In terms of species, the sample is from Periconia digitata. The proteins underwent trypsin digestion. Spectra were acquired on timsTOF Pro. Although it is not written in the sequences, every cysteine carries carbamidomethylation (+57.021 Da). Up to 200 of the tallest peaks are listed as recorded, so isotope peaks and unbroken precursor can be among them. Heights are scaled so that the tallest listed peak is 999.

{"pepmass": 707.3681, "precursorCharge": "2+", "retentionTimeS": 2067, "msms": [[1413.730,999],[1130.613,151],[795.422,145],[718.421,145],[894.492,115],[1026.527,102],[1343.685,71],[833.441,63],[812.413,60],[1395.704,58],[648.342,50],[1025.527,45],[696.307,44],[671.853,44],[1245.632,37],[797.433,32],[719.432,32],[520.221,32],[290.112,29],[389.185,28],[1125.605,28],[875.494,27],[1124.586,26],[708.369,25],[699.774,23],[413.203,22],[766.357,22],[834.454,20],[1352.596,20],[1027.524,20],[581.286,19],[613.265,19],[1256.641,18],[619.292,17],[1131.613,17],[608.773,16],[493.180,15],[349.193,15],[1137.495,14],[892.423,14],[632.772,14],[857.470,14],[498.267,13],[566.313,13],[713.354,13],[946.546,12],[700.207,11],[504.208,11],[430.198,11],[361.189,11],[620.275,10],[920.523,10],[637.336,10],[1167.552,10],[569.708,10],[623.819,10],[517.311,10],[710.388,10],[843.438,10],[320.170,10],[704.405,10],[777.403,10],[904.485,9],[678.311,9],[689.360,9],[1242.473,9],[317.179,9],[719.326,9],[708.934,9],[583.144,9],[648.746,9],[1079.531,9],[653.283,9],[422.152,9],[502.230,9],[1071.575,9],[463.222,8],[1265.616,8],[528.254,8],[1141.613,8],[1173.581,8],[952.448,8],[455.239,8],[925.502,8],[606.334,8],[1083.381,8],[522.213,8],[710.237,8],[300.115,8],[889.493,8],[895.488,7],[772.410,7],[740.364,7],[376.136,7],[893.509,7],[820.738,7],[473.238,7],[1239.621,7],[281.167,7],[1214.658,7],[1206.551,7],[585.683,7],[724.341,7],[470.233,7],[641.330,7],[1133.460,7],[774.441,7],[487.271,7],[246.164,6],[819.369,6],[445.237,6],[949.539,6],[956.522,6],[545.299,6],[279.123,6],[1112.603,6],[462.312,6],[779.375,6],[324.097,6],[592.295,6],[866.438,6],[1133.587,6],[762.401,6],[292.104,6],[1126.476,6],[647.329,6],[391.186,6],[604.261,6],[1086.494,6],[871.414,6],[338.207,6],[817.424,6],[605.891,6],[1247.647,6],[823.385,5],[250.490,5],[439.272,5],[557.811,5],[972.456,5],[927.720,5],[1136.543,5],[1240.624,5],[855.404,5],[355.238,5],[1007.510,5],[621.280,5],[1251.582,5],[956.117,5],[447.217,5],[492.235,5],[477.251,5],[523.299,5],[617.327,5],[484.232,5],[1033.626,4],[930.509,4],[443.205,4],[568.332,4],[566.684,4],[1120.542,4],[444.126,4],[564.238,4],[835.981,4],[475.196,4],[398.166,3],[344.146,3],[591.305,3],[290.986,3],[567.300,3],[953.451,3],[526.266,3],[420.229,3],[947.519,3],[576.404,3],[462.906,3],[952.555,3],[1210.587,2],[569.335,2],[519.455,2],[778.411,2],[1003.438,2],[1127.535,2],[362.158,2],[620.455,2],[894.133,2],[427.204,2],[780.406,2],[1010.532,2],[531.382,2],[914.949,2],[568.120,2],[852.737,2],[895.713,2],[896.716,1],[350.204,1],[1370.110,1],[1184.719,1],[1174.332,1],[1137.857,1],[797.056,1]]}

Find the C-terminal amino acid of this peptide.
R, arginine.

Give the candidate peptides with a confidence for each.
APDPSLDPVAYLR
Certainty: near certain, 99%

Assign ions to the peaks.
581.286 -> b6, 671.853 -> y12++, 678.311 -> b7-H2O, 696.307 -> b7, 718.421 -> y6, 833.441 -> y7, 892.423 -> b9, 946.546 -> y8, 1112.603 -> y10-H2O, 1130.613 -> y10, 1131.613 -> y10 isotope, 1239.621 -> b12, 1240.624 -> b12 isotope, 1245.632 -> y11, 1413.730 -> precursor

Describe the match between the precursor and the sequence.
Calculated m/z 707.3723 implies an error of -5.9 ppm.

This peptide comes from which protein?
DUF1688-domain-containing protein (PDIGIT_LOCUS2673, A0A9W4XR41), residues 51 to 63.

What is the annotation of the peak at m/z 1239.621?
m/z 1239.621 = b12; the first 12 residues (APDPSLDPVAYL), charge 1+.